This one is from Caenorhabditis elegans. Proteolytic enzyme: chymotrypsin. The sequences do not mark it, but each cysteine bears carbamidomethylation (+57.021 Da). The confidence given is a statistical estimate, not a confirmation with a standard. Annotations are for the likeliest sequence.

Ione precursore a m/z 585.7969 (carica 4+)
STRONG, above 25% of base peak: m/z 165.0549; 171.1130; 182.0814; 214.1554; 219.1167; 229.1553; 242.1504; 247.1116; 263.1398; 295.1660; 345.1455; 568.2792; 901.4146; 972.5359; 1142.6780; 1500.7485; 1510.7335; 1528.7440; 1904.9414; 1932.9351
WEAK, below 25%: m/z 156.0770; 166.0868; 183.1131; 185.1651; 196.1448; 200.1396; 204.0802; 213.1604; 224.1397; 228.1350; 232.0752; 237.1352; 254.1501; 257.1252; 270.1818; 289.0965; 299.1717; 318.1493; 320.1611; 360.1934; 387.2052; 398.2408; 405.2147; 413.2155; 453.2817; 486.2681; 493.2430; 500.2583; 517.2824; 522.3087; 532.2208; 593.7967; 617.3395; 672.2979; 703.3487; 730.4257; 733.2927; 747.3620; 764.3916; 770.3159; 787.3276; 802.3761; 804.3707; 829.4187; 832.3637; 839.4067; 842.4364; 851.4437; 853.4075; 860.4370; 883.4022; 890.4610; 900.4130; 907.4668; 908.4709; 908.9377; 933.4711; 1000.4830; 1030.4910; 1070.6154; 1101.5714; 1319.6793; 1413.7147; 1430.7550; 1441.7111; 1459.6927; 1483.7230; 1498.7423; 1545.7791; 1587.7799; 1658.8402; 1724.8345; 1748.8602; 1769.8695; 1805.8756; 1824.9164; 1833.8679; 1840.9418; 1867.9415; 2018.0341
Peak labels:
m/z 182.0814: y1
m/z 295.1660: y2
m/z 247.1116: b2
m/z 318.1493: b3
m/z 517.2824: b5
m/z 703.3487: b7
m/z 1101.5714: b11
m/z 1430.7550: b14
m/z 1545.7791: b15
m/z 853.4075: b16++
m/z 1833.8679: b18
m/z 1932.9351: b19
m/z 568.2792: y10-NH3++
m/z 1805.8756: y17-H2O
m/z 183.1131: b2-CH4SO
m/z 254.1501: b3-CH4SO
m/z 453.2817: b5-CH4SO
m/z 500.2583: b5-NH3
m/z 493.2430: b10-NH3++
m/z 1413.7147: b14-NH3
m/z 1528.7440: b15-NH3
m/z 764.3916: b15-H2O++
m/z 1769.8695: b18-CH4SO
m/z 219.1167: a2
m/z 1904.9414: a19
m/z 228.1350: AGV internal
m/z 270.1818: GVI internal
m/z 289.0965: CAG internal
Potential peptides:
1. M(ox)VAKAADKGNVSNKDCAGVILY (0.99)
Molecular formula: C99H166N28O33S2
Calculated mass: 2339.1614 Da
Mass error: -1.2 ppm
Bonds covered: 12 of 21
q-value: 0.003
Source protein: Isovaleryl-CoA dehydrogenase, mitochondrial (ivd-1, G5EEH6)
Protein positions: 337-358
Order taken from the database: M1-V2, K4-A5, A6-D7, K8-V11, S12-K14, A17-G18